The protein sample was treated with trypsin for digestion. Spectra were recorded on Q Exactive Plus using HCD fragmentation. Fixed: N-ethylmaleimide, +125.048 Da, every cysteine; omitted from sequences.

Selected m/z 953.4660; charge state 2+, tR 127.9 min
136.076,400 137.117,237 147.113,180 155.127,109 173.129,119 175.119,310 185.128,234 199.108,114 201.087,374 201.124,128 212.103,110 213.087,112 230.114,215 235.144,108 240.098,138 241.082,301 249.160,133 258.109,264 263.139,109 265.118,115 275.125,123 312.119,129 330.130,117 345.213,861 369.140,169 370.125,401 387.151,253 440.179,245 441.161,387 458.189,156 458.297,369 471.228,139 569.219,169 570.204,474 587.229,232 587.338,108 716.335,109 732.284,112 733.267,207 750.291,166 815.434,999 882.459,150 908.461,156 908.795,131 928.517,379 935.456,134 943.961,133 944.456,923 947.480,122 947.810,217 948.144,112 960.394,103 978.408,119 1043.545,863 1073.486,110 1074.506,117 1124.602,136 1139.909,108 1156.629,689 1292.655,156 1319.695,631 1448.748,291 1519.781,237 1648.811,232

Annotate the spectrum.
ion	m/z
y1 +K	147.113
y3 +PT	345.213
y4 +L	458.297
y5 +E	587.338
y7 +PM	815.434
y8 +L	928.517
y9 +D	1043.545
y10 +I	1156.629
y11 +Y	1319.695
y12 +E	1448.748
y13 +A	1519.781
y14 +E	1648.811
b2 +QE	258.109
b3 +E	387.151
b4 +A	458.189
b5 +E	587.229
b6 +Y	750.291
b8 +ID	978.408
b2-H2O	240.098
b2-NH3	241.082
b3-H2O	369.140
b3-NH3	370.125
b4-H2O	440.179
b4-NH3	441.161
b5-H2O	569.219
b5-NH3	570.204
b6-H2O	732.284
b6-NH3	733.267
b8-H2O	960.394
b9-H2O	1073.486
a2	230.114
prec-H2O++	944.456
internal PT	199.108
internal EA	201.087
internal EEA-H2O	312.119
internal EEA	330.130
internal LPME	471.228
immonium Y	136.076

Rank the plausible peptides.
QEEAEYIDLPMELPTK, probability 99%

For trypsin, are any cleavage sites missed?
The peptide contains none.

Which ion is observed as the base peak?
You are looking at y7 at m/z 815.434, which corresponds to the last 7 residues (PMELPTK), charge 1+.

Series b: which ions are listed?
b2, b3, b4, b5, b6 and b8.

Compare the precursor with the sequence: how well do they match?
Calculated m/z 953.4611 implies an error of +5.1 ppm.